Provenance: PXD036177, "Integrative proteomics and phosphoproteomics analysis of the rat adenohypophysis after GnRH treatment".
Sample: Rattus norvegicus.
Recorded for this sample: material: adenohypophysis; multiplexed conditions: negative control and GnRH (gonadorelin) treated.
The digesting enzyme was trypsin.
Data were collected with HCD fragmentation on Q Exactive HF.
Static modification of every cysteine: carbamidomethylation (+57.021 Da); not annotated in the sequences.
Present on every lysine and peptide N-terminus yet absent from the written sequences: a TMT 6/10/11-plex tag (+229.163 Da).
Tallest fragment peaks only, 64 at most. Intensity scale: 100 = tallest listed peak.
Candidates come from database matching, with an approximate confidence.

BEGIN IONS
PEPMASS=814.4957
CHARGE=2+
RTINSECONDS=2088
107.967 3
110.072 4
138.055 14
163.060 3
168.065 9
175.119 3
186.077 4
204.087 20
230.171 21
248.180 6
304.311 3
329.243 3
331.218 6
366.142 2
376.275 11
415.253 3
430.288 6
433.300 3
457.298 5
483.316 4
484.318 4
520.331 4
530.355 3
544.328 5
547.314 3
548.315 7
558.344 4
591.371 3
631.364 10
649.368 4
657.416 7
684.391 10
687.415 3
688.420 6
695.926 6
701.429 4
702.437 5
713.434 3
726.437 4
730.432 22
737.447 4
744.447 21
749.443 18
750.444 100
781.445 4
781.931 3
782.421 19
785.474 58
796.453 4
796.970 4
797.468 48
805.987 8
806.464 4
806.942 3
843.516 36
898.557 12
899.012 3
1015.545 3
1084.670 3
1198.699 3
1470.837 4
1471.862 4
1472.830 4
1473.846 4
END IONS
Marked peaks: {"376.275": "y(1) +K", "433.300": "y(2) +G", "520.331": "y(3) +S", "591.371": "y(4) +A", "688.420": "y(5) +P", "785.474": "y(6) +P", "898.557": "y(7) +L", "1084.670": "y(9) +SV", "1198.699": "y(10) +N", "331.218": "b(1) +T", "430.288": "b(2) +V", "544.328": "b(3) +N", "631.364": "b(4) +S", "730.432": "b(5) +V", "843.516": "b(6) +L", "702.437": "a(5)", "805.987": "precursor-NH3++", "230.171": "cleaved tag"}
Peptide: TVNSVLPPASGK
Confidence: confident, 99%
Other possibilities: nothing close
Elemental formula: C67[13C]8H128N16[15N]2O21; Monoisotopic mass: 1626.9711 Da; Mass error: +3.6 ppm; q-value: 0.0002; Neutral mass: 1626.977 Da; Stretches of unproven order: none